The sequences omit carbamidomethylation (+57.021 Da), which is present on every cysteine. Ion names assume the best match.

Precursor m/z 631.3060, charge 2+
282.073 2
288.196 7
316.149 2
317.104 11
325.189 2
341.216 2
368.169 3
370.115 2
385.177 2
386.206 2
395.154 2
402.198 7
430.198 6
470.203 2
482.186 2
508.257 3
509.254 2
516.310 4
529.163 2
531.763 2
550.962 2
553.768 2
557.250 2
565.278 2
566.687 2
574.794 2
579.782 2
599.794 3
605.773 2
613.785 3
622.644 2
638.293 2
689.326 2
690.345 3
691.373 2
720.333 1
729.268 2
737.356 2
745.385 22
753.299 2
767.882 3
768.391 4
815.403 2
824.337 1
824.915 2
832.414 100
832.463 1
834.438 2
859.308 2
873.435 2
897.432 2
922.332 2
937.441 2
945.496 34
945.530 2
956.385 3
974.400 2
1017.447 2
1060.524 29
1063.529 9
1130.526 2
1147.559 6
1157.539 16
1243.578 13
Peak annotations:
ion	m/z
y4	516.310
y6	745.385
y7	832.414
y8	945.496
y9	1060.524
y10	1147.559
b3	317.104
b4	430.198
b9	974.400
y3-NH3	386.206
y7-NH3	815.403
y10-NH3	1130.526
y10-H2O 2+	565.278
b7-NH3	729.268
b9-H2O	956.385
a4	402.198
int. SDI	316.149
Putative peptide: NSDISDNLDLR [0.99]
PTMs: none
Chemical formula: C50H84N16O22
Monoisotopic mass: 1260.5946 Da
Error: +2.2 ppm
Share of listed intensity explained: 64%
Bonds covered: 7 of 10
Neutral mass: 1260.597 Da

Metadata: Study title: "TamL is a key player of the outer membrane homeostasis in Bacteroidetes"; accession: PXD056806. The specimen is from Flavobacterium johnsoniae. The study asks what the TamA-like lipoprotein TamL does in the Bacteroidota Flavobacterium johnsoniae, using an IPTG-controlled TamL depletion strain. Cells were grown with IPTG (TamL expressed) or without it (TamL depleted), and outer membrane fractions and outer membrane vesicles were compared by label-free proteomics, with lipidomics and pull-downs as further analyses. The sample: medium: CYE medium. Protease for the digest: trypsin. Which instrument? timsTOF Pro.